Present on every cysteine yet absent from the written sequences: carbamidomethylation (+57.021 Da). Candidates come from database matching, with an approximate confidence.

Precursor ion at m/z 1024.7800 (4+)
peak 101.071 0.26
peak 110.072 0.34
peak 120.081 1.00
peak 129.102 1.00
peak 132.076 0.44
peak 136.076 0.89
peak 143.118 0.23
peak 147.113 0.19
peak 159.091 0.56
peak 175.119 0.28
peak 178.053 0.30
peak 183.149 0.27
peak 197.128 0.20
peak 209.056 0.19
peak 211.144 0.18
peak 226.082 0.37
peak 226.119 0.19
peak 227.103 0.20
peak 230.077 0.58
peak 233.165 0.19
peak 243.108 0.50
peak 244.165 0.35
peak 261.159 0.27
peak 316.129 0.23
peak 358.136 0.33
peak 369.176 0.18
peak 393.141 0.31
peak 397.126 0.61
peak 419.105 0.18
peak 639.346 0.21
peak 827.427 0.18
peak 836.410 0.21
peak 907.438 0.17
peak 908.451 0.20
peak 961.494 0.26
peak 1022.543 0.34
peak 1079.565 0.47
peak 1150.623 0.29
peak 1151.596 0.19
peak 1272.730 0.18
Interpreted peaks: 120.081 imm(F), 129.102 y1-H2O, 136.076 imm(Y), 159.091 imm(W), 243.108 b2, 1079.565 y10, 226.082 b2-NH3, 244.165 y2, 110.072 imm(H), 1022.543 y9, 358.136 b3, 261.159 internal-LF, 183.149 internal-PL-CO, 101.071 imm(Q), 316.129 internal-WE, 639.346 internal-PLLWE, 227.103 internal-EP, 197.128 internal-PV, 233.165 internal-LF-CO, 226.119 internal-AGP, 147.113 y1, 211.144 internal-PL
Proposed peptide: NQDATVYVGGLDEKVSEPLLWELFLQAGPVVNTHMPK as its M+1 isotope [low]

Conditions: Source organism: Homo sapiens. Conditions of this sample: material: peripheral blood mononuclear cells; treatment: inflammatory stimulation plus dexamethasone; extract: nuclear proteins; method: Q Exactive LC-MS/MS. Cleaved with trypsin. Precursors were fragmented using HCD.